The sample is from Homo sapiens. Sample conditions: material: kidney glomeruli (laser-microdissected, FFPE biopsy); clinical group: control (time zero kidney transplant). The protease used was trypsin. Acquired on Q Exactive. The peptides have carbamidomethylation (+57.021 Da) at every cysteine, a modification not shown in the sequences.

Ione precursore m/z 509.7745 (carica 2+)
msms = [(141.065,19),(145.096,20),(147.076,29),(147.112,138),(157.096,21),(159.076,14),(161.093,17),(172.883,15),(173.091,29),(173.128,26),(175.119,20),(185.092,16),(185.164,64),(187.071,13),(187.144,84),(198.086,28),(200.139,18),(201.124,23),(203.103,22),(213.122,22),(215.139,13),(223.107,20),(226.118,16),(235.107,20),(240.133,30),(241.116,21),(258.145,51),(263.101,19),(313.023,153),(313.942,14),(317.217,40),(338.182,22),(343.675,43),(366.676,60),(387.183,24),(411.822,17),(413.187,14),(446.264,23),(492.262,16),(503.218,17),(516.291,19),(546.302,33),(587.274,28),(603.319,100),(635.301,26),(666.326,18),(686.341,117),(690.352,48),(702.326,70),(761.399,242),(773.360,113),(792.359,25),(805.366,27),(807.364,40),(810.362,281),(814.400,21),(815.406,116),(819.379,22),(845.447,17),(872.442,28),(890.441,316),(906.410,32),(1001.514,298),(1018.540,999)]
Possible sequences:
* KEESVEAVK (99%)
Chemical formula: C43H75N11O17
Monoisotopic mass: 1017.5342 Da
Cleavages seen: 7 of 8
Protein: Nestin (NES, P48681)
Residues: 811-819
Species: Homo sapiens
Ion assignments: precursor at 1018.540; y8 at 890.441; y7 at 761.399; y1 at 147.112; b7 at 773.360; b6 at 702.326; b2 at 258.145; y3 at 317.217; b2-H2O at 240.133; b8 at 872.442; b3 at 387.183; y4 at 446.264; b2-NH3 at 241.116